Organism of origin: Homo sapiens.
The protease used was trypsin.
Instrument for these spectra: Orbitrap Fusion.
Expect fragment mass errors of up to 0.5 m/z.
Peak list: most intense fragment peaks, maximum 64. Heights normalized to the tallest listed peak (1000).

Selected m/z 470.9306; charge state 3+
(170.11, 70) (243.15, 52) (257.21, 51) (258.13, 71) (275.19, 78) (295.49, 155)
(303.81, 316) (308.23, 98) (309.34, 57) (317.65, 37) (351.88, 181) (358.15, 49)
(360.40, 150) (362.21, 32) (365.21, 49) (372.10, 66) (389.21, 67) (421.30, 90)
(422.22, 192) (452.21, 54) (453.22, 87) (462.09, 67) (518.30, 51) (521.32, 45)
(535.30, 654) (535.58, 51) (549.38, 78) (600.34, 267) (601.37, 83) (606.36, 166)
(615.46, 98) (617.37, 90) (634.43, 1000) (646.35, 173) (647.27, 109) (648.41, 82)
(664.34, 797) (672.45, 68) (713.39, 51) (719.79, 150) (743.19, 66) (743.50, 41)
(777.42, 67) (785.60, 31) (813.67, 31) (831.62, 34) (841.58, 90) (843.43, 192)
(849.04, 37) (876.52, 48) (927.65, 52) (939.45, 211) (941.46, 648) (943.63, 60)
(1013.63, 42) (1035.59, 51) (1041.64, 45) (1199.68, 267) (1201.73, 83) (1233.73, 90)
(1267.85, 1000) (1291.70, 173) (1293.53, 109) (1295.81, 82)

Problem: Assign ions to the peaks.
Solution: 257.21 [y2-H2O], 258.13 [y2-NH3], 275.19 [y2], 308.23 [b3], 317.65 [b6²⁺], 365.21 [b7-H2O²⁺], 389.21 [y6²⁺], 421.30 [b4], 422.22 [y3], 535.30 [y4 or b5], 617.37 [b6-NH3], 634.43 [b6], 646.35 [y5-H2O], 664.34 [y5], 777.42 [y6]

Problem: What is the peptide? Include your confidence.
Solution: GIHLNVLELM[Oxidation]QK [secure]